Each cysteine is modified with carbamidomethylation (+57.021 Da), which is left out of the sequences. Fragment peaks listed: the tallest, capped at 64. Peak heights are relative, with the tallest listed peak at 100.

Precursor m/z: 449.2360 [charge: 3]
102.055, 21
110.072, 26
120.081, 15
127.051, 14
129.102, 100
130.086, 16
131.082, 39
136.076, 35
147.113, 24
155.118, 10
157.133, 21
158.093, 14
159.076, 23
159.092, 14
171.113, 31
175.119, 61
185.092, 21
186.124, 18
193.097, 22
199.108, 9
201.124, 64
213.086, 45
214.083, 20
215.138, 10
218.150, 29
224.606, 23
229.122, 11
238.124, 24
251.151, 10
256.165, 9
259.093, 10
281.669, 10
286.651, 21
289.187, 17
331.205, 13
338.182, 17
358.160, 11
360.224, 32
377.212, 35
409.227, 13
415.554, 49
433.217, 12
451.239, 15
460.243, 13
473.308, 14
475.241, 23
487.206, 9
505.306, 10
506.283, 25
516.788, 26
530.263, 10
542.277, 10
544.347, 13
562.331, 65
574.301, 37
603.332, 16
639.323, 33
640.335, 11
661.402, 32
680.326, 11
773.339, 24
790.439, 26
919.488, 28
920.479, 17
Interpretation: TPDIEEVGKTTR (secure)
Modified residues: none | Monoisotopic mass: 1344.6885 Da | Precursor mass error: -1.7 ppm | Share of listed intensity explained: 35% | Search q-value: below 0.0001
Ion assignments: 175.119 y1, 377.212 y3, 505.306 y4, 562.331 y5, 281.669 y5^2, 661.402 y6, 331.205 y6^2, 790.439 y7, 919.488 y8, 460.243 y8^2, 516.788 y9^2, 574.301 y10^2, 415.554 y11^3, 199.108 b2, 158.093 y1-NH3, 451.239 y8-H2O^2, 171.113 a2, 358.160 DIE internal, 487.206 DIEE internal, 102.055 imm E
Apparently also in the isolation window: SATKVDAEAIAAAK, 3+, precursor 449.25. Ions: 147.113 y1, 159.076 b2, 218.150 y2, 289.187 y3, 360.224 y4, 473.308 y5, 544.347 y6

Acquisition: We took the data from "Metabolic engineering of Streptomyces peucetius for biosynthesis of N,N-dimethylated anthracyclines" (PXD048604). Biological source: Streptomyces peucetius subsp. caesius. The peptides result from digestion with trypsin. Peptides were fragmented with HCD and the spectra were recorded on Q Exactive HF.